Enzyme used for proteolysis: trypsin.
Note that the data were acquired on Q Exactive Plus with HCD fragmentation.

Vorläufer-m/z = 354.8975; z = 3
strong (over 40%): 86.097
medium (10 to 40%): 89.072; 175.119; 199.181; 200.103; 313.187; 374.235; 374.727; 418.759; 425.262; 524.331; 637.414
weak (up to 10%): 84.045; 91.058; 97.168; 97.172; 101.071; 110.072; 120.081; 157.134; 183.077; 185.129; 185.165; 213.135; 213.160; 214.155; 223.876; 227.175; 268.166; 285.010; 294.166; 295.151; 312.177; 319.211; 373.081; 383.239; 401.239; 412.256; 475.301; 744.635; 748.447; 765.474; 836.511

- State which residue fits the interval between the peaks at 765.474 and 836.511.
  The two peaks differ by 71.037; this matches alanine (A), residue mass 71.037.

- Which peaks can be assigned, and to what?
  175.119	y1 +R
312.177	y2 +H
425.262	y3 +L
213.135	y3 2+
524.331	y4 +V
637.414	y5 +L
319.211	y5 2+
765.474	y6 +Q
383.239	y6 2+
836.511	y7 +A
418.759	y7 2+
475.301	y8 2+ +L
227.175	b2 +LL
294.166	y2-H2O
295.151	y2-NH3
748.447	y6-NH3
374.727	y6-NH3 2+
199.181	a2
157.134	internal-LA-CO
185.129	internal-LA
185.165	internal-LV-CO
200.103	internal-AQ
213.160	internal-LV
313.187	internal-LAQ
412.256	internal-AQLV
84.045	immonium Q-NH3
86.097	immonium L/I
101.071	immonium Q
110.072	immonium H

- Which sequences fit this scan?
  1. LLAQLVLHR [99%]